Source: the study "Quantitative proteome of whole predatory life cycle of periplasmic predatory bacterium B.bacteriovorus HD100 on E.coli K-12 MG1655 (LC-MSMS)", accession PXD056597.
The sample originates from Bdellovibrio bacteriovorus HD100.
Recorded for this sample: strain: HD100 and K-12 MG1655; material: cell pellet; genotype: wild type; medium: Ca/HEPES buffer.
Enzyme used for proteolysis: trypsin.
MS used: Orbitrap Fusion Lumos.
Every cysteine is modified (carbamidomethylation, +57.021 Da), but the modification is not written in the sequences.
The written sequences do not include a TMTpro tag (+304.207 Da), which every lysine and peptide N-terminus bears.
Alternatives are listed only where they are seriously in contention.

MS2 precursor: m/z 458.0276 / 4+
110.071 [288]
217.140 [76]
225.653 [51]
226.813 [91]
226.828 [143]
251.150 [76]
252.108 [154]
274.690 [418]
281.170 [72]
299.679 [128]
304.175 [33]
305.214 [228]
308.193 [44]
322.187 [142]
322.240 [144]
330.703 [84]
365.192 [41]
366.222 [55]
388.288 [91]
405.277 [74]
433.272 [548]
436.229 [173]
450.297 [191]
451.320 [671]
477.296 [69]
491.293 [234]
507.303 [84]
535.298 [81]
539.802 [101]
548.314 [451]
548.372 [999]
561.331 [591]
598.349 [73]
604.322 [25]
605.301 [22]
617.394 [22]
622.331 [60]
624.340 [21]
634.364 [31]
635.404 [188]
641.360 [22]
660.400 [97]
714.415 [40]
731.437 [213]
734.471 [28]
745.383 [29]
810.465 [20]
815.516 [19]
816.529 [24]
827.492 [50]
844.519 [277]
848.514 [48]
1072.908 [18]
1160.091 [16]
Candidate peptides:
  QQVALHNVSPK [65%]
  QQVAIHNVSPK [35%]
Ions assigned, taking the likeliest candidate: 110.071: H immonium, 251.150: int LH, 252.108: int HN, 274.690: y2^2, 305.214: whole tag, 322.187: int ALH, 365.192: int LHN, 405.277: a1, 433.272: b1, 436.229: int ALHN, 451.320: y1, 491.293: b6^2, 539.802: b7-NH3^2, 548.314: b7^2, 548.372: y2, 561.331: b2, 617.394: y3-H2O, 635.404: y3, 641.360: b9^2, 660.400: b3, 714.415: b4-NH3, 731.437: b4, 734.471: y4, 816.529: a5, 827.492: b5-NH3, 844.519: b5, 848.514: y5